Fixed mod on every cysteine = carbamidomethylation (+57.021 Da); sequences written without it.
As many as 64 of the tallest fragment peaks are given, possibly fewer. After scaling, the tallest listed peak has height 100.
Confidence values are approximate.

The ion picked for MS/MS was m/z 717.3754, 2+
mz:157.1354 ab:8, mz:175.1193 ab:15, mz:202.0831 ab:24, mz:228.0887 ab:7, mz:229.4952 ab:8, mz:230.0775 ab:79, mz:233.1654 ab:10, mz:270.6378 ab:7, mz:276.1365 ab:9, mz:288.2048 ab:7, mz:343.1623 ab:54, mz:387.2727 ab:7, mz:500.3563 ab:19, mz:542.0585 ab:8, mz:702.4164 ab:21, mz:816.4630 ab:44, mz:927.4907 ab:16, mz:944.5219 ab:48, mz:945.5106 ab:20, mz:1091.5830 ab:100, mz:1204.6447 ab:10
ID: NDIFQNSDLVLR
Assignment confidence: 0.99
Molecular formula: C62H100N18O21; Calculated mass: 1432.7310 Da; Bonds covered: 9 of 11
Peak annotations:
- 175.1193: y1
- 288.2048: y2
- 387.2727: y3
- 500.3563: y4
- 702.4164: y6
- 816.4630: y7
- 944.5219: y8
- 1091.5830: y9
- 230.0775: b2
- 343.1623: b3
- 927.4907: y8-17
- 202.0831: a2
- 276.1365: FQ internal

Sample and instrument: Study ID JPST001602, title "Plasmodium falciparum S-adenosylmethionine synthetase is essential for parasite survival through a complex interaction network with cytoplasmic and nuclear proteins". Sample details: organism: Plasmodium falciparum; strain: NF54; extract: streptavidin pull-down of biotinylated proteins; method: nanoLC-MS/MS Orbitrap Exploris 480 DDA positive mode. Protein digestion was performed with trypsin. Fragmentation mode: HCD.